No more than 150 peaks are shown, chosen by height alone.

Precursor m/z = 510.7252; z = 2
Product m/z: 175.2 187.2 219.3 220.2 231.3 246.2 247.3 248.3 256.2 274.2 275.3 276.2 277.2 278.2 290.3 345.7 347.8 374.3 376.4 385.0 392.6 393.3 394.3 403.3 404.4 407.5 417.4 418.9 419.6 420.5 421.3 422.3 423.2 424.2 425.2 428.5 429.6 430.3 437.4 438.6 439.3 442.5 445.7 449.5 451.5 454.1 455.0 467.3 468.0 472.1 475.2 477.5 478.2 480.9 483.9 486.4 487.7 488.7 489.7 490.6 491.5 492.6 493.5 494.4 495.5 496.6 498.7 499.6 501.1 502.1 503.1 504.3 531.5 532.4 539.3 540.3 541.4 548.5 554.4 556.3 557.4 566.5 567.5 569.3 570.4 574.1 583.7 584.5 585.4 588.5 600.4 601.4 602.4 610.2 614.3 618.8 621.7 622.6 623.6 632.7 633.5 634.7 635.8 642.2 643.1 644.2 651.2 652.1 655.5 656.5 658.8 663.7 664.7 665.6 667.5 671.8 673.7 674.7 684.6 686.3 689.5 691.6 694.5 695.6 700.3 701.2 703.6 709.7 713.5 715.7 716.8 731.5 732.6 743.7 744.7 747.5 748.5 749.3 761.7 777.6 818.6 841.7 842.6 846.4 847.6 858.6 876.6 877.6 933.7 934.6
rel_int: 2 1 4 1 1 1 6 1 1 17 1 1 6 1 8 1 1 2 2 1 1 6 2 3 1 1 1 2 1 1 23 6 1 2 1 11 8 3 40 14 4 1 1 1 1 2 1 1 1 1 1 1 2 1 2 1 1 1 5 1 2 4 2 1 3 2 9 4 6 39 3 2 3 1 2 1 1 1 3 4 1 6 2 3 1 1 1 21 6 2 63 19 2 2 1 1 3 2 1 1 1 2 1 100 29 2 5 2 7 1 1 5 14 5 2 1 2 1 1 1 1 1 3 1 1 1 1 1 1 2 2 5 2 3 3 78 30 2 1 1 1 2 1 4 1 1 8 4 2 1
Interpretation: SGEFYFDR, almost certain, 99%
Elemental formula: C47H61N11O15; Calculated mass: 1019.4349 Da; Precursor mass error: +1.0 ppm; Share of listed intensity explained: 51%; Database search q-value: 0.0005; Measured neutral mass: 1019.436 Da
Explained peaks: 290.3 [y2+]; 437.4 [y3+]; 600.4 [y4+]; 747.5 [y5+]; 876.6 [y6+]; 933.7 [y7+]; 274.2 [b3+]; 421.3 [b4+]; 584.5 [b5+]; 731.5 [b6+]; 846.4 [b7+]; 403.3 [b4-H2O+]; 566.5 [b5-H2O+]; 393.3 [a4+]; 502.1 [parent-H2O++]; 404.4 [b4-H2O+ iso1]; 422.3 [b4+ iso1]; 438.6 [y3+ iso1]; 567.5 [b5-H2O+ iso1]; 585.4 [b5+ iso1]; 601.4 [y4+ iso1]; 732.6 [b6+ iso1]; 748.5 [y5+ iso1]; 847.6 [b7+ iso1]; 877.6 [y6+ iso1]; 934.6 [y7+ iso1]

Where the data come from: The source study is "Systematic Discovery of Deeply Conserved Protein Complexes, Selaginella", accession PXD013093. This one is from Selaginella moellendorffii. Conditions of this sample: run type: fraction series; material: green tissue; extract: native protein extract, size exclusion chromatography; fraction: SEC fraction 23. The digestion used trypsin. The mass spectrometer used for acquisition was Orbitrap Fusion Lumos. Fragments were measured at unit resolution, so match them within 0.5 m/z.